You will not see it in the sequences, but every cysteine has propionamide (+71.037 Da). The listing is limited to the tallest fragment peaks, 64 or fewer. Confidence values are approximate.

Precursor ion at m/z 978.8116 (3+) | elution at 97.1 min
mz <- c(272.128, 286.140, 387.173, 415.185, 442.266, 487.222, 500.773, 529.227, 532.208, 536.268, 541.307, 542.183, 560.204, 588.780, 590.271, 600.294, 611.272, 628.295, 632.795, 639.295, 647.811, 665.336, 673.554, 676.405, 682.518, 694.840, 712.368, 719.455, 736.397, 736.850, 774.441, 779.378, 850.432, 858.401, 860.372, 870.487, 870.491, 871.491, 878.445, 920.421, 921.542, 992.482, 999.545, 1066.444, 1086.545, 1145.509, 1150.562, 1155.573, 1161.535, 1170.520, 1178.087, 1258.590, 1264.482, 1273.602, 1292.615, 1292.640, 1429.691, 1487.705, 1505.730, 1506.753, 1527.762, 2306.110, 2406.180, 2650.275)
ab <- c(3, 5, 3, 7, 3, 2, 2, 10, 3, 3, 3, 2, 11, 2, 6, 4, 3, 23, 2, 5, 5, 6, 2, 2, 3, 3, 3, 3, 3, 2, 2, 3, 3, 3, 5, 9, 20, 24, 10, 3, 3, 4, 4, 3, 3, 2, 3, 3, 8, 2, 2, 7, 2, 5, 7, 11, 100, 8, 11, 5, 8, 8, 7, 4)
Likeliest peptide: [Acetyl]-TAAENVCYTLINVPMDSEPPSEISLK
Confidence in the match: strong, 90%
Other candidates: none in contention
Calculated monoisotopic mass: 2933.4038 Da
Error: +3.1 ppm
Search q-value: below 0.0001
Protein match: Coatomer subunit beta (COPB1, P53618)
Protein's organism: Homo sapiens
Residues whose order the peaks leave open: T1-A3, C7-T9, N12-V13, P14-S17, P19-K26
Ion assignments:
* 286.140 = b3
* 415.185 = b4
* 442.266 = int. TLIN
* 529.227 = b5
* 560.204 = int. PMDSE
* 600.294 = a6
* 611.272 = b6-NH3
* 628.295 = b6
* 870.491 = y8
* 878.445 = y16++
* 999.545 = y9
* 1066.444 = b9
* 1161.535 = b10-H2O
* 1292.615 = b11
* 1429.691 = y13
* 1487.705 = b13-H2O
* 1505.730 = b13
* 2406.180 = y21

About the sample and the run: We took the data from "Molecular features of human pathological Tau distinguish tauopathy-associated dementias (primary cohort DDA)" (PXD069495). The sample was obtained from Homo sapiens. Sample details: material: cerebral cortex; clinical group: chronic traumatic encephalopathy; extract: sarkosyl-insoluble fraction. Protein cleavage by trypsin. Measurements were performed with timsTOF Pro as the instrument.